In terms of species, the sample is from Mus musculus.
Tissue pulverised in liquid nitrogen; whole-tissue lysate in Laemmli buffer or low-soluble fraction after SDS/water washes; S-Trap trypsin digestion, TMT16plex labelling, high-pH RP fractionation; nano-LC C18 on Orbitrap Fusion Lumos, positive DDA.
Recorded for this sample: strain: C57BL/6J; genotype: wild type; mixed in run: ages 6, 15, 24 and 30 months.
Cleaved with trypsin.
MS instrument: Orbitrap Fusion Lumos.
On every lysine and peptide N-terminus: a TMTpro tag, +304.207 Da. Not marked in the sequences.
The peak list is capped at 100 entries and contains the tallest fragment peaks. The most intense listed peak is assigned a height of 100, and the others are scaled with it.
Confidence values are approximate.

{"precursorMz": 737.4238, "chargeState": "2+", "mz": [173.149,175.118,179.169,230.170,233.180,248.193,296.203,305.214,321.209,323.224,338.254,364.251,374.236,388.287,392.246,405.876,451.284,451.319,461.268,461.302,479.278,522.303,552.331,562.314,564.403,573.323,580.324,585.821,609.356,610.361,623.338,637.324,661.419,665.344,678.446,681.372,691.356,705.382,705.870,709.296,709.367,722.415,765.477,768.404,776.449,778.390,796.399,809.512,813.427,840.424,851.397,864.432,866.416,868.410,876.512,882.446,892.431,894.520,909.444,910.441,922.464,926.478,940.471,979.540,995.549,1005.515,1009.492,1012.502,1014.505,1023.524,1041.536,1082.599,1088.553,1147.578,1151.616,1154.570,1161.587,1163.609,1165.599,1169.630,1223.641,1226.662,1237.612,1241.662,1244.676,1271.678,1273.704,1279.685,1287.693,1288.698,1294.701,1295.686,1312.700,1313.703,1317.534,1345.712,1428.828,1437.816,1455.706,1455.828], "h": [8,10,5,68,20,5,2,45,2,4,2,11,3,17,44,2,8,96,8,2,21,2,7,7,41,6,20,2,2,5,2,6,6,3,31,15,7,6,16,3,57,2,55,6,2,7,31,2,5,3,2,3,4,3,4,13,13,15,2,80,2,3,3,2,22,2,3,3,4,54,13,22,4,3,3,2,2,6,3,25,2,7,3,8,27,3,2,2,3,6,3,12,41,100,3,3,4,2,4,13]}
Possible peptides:
1) SSTESNLK, firm
Modified residues: only the fixed ones
Chemical formula: C50[13C]14H110N12[15N]4O22
Theoretical neutral mass: 1472.8332 Da
Share of listed intensity explained: 56%
Bonds covered: 7 of 7
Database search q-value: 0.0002
Protein: SAM and SH3 domain-containing protein 1 (Sash1, P59808)
Precursor neutral mass: 1472.833 Da
Identified fragments: {"305.214": "intact tag", "364.251": "a1", "374.236": "y4-18^2+", "392.246": "b1", "451.284": "a2", "451.319": "y1", "461.268": "b2-18", "479.278": "b2", "552.331": "a3", "562.314": "b3-18", "564.403": "y2", "580.324": "b3", "661.419": "y3-17", "678.446": "y3", "681.372": "a4", "691.356": "b4-18", "709.367": "b4", "765.477": "y4", "768.404": "a5", "778.390": "b5-18", "796.399": "b5", "876.512": "y5-18", "882.446": "a6", "892.431": "b6-18", "894.520": "y5", "910.441": "b6", "1005.515": "b7-18", "1023.524": "b7", "1082.599": "y7"}